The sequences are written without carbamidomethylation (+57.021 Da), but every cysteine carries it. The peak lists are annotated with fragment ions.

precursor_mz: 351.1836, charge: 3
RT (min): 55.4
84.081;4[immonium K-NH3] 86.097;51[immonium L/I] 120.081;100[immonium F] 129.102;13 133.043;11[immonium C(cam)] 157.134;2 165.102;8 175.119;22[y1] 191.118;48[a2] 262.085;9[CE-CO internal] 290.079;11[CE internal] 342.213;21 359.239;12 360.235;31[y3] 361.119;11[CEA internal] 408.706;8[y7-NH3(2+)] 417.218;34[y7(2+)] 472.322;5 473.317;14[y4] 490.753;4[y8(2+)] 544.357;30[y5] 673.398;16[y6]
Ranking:
* AFCEAIGKR: moderate
* AFCEALGKR: very weak
Measured neutral mass: 1050.529 Da

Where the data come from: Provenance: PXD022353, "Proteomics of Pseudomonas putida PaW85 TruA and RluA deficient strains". The sample was taken from Pseudomonas putida KT2440. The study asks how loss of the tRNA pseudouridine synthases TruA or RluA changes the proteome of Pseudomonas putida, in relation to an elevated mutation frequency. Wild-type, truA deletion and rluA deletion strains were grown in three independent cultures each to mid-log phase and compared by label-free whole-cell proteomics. Enzyme used for proteolysis: trypsin. Instrument = LTQ Orbitrap XL.